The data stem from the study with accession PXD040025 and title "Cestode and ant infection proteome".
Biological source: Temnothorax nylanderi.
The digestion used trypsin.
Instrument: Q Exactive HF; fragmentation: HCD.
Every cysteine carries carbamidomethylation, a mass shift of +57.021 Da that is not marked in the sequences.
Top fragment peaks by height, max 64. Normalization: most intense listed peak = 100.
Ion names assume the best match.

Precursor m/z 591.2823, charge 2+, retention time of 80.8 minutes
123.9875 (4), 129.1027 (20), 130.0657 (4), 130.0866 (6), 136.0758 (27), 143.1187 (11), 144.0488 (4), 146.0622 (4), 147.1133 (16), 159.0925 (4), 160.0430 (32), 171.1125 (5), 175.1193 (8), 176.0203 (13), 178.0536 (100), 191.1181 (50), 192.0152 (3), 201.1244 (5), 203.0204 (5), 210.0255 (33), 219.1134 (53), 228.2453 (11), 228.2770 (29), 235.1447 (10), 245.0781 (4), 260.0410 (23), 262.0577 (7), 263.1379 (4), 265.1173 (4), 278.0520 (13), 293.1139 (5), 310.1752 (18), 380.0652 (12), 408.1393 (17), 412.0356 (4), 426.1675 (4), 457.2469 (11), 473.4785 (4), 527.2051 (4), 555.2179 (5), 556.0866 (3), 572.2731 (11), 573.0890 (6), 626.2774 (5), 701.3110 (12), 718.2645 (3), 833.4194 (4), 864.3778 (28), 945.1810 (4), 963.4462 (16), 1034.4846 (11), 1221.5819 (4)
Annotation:
147.1133,y1
310.1752,y2
457.2469,y3
572.2731,y4
701.3110,y5
864.3778,y6
963.4462,y7
1034.4846,y8
219.1134,b2
129.1027,y1-18
130.0866,y1-17
191.1181,a2
408.1393,YED internal
426.1675,DFY internal
136.0758,Imm-Y
Best candidate: FAVYEDFYK - 99%
Modifications: none
Molecular formula: C59H76N10O16
Theoretical neutral mass: 1180.5441 Da
Neutral mass: 1180.550 Da
Order not shown by the fragments: none